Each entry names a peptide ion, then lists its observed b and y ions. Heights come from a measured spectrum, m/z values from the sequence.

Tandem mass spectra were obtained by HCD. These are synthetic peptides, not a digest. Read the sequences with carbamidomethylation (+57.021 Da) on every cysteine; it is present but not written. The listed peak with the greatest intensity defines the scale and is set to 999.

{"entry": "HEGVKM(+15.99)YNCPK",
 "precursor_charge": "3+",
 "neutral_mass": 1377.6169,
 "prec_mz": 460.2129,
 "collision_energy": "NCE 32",
 "mzs": [147.113, 244.166, 267.109, 324.130, 341.155, 349.668, 404.196, 423.199, 478.720, 518.239, 551.294, 556.765, 621.286, 681.302, 828.338],
 "intensities": [280, 909, 999, 400, 50, 80, 360, 879, 150, 500, 450, 160, 80, 819, 250],
 "ann": ["y1", "y2", "b2", "b3", "y5^2", "b6^2", "y3", "b4", "y7^2", "y4", "b5", "y9^2", "y10^2", "y5", "y6"]}

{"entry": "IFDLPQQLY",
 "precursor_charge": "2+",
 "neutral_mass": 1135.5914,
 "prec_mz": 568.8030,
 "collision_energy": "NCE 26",
 "mzs": [182.081, 261.160, 295.165, 376.187, 423.224, 489.271, 586.324, 648.335, 714.382, 842.441, 955.525],
 "intensities": [999, 160, 300, 739, 90, 200, 50, 729, 140, 749, 330],
 "ann": ["y1", "b2", "y2", "b3", "y3", "b4", "b5", "y5", "b6", "b7", "b8"]}

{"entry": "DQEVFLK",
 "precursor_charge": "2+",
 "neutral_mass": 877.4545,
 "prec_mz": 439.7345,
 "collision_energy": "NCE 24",
 "mzs": [147.113, 244.093, 260.197, 373.135, 382.221, 407.265, 472.204, 506.334, 635.376],
 "intensities": [360, 509, 200, 140, 30, 350, 70, 290, 999],
 "ann": ["y1", "b2", "y2", "b3", "y6^2", "y3", "b4", "y4", "y5"]}

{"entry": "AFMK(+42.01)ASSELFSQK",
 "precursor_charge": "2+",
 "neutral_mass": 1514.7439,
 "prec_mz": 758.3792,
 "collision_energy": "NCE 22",
 "mzs": [147.113, 219.113, 275.171, 350.153, 362.203, 509.272, 520.259, 583.806, 591.296, 622.356, 649.326, 678.328, 722.861, 751.398, 765.360, 838.430, 894.403, 925.463, 996.500, 1007.487, 1154.555, 1166.605, 1241.587, 1297.646, 1369.646],
 "intensities": [70, 180, 60, 90, 290, 160, 310, 200, 290, 90, 999, 70, 90, 90, 10, 170, 40, 609, 839, 130, 130, 280, 20, 110, 40],
 "ann": ["y1", "b2", "y2", "b3", "y3", "y4", "b4", "y10^2", "b5", "y5", "y11^2", "b6", "y12^2", "y6", "b7", "y7", "b8", "y8", "y9", "b9", "b10", "y10", "b11", "y11", "b12"]}

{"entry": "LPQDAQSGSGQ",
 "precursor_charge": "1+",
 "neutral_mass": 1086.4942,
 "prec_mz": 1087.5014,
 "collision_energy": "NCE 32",
 "mzs": [147.076, 204.098, 211.144, 291.130, 339.203, 348.151, 435.183, 454.230, 525.267, 563.242, 634.279, 653.325, 740.357, 749.306, 797.379, 877.365, 884.411, 941.432, 974.417],
 "intensities": [186, 174, 209, 105, 221, 151, 337, 616, 801, 337, 221, 999, 418, 81, 174, 58, 197, 186, 848],
 "ann": ["y1", "y2", "b2", "y3", "b3", "y4", "y5", "b4", "b5", "y6", "y7", "b6", "b7", "y8", "b8", "y9", "b9", "b10", "y10"]}

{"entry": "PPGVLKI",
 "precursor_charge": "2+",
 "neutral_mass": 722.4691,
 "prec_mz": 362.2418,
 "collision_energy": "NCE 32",
 "mzs": [132.102, 195.113, 252.134, 260.197, 313.715, 351.203, 373.281, 464.287, 472.349, 529.371, 592.382, 626.424],
 "intensities": [428, 36, 161, 553, 500, 999, 196, 500, 36, 214, 250, 482],
 "ann": ["y1", "b2", "b3", "y2", "y6^2", "b4", "y3", "b5", "y4", "y5", "b6", "y6"]}

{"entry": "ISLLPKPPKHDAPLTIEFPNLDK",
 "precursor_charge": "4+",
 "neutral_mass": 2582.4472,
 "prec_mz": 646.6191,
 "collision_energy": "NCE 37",
 "mzs": [147.113, 201.123, 262.140, 293.663, 314.207, 367.198, 375.224, 427.292, 489.267, 586.320, 613.866, 649.385, 697.911, 733.388, 754.453, 804.977, 861.519, 862.430, 926.041, 966.515, 975.515, 1076.562, 1297.763],
 "intensities": [120, 290, 120, 190, 320, 50, 160, 80, 140, 999, 10, 70, 30, 460, 40, 110, 30, 310, 30, 30, 90, 40, 60],
 "ann": ["y1", "b2", "y2", "y5^2", "b3", "y6^2", "y3", "b4", "y4", "y5", "b11^2", "b12^2", "b13^2", "y6", "b14^2", "b15^2", "b16^2", "y7", "b17^2", "y17^2", "y8", "y9", "b12"]}

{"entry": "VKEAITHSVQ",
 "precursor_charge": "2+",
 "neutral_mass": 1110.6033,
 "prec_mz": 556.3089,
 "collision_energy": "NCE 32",
 "mzs": [147.076, 228.171, 246.145, 333.177, 357.213, 390.224, 433.740, 470.236, 483.274, 506.775, 541.334, 571.283, 642.382, 684.367, 755.405, 779.441, 884.447, 965.541],
 "intensities": [989, 360, 160, 70, 200, 120, 240, 370, 60, 539, 70, 360, 60, 150, 380, 80, 999, 140],
 "ann": ["y1", "b2", "y2", "y3", "b3", "b7^2", "b8^2", "y4", "b9^2", "y9^2", "b5", "y5", "b6", "y6", "y7", "b7", "y8", "b9"]}

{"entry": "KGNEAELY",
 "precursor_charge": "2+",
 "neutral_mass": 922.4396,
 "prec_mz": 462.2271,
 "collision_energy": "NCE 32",
 "mzs": [182.081, 295.165, 300.167, 429.209, 500.246, 629.289, 742.373],
 "intensities": [999, 170, 40, 190, 210, 779, 390],
 "ann": ["y1", "y2", "b3", "b4", "b5", "b6", "b7"]}

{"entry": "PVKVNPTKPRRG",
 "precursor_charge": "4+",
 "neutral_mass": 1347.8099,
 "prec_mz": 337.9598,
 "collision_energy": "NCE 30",
 "mzs": [197.128, 232.140, 243.151, 271.168, 307.198, 325.223, 357.722, 384.904, 406.248, 417.926, 424.292, 463.270, 485.294, 512.804, 576.852, 714.437, 811.490],
 "intensities": [70, 20, 50, 130, 110, 50, 270, 130, 999, 50, 140, 340, 50, 779, 200, 20, 40],
 "ann": ["b2", "y2", "y4^2", "y7^3", "y5^2", "b3", "y6^2", "y10^3", "y7^2", "y11^3", "b4", "y8^2", "y4", "y9^2", "y10^2", "y6", "y7"]}

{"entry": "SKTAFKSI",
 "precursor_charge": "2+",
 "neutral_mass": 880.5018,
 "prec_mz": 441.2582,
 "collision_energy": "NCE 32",
 "mzs": [132.102, 216.134, 219.134, 317.182, 332.195, 347.229, 375.711, 388.219, 397.742, 494.297, 535.287, 565.334, 663.382, 666.382, 750.414, 794.477],
 "intensities": [200, 999, 400, 170, 30, 519, 130, 110, 130, 320, 559, 230, 130, 729, 70, 10],
 "ann": ["y1", "b2", "y2", "b3", "b6^2", "y3", "b7^2", "b4", "y7^2", "y4", "b5", "y5", "b6", "y6", "b7", "y7"]}